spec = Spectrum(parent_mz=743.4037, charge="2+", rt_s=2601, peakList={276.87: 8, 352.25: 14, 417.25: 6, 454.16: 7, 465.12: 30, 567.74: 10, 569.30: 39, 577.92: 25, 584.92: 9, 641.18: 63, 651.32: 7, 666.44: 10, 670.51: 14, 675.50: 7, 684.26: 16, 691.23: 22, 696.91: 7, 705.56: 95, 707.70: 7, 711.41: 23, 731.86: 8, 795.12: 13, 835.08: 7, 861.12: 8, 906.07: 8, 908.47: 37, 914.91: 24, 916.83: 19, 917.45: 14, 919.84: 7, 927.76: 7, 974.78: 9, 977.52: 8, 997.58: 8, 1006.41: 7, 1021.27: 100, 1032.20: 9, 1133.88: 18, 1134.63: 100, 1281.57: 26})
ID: RLLADPELLLM(ox)EG
Reliability: 0.99
PTMs: oxidation on M11 | Theoretical neutral mass: 1484.7909 Da | Intensity explained: 61% | Bonds covered: 8 of 12 | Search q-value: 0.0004 | Protein: Dihydrolipoamide acetyltransferase component of pyruvate dehydrogenase complex (C8U37_101219, A0A2T5IRD0) | Protein positions: 535-547 | Neutral mass: 1484.793 Da
Fragment ions: 352.25 [y3], 454.16 [b4], 465.12 [y4], 567.74 [b10++], 569.30 [b5], 577.92 [y5], 641.18 [b11++], 666.44 [b6], 691.23 [y6], 795.12 [b7], 908.47 [b8], 917.45 [y8], 1021.27 [b9], 1032.20 [y9], 1134.63 [b10], 1281.57 [b11]

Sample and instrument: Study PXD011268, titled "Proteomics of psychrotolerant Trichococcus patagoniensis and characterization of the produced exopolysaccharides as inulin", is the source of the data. The sample is from Trichococcus patagoniensis. Cells lysed by French press; 40 µg protein run briefly on SDS gel, Coomassie stained, reduced and carbamidomethylated, cut into 4 slices, in-gel trypsin digestion; nanoLC–LTQ-Orbitrap XL MS/MS. Sample details: strain: DSM 18806T; material: cells; treatment: growth at 30 °C; extract: French press lysate, in-gel tryptic digest; fraction: gel slice a. Digest: trypsin. The data were collected using CID fragmentation. The fragment scans are low resolution (about ±0.5 m/z).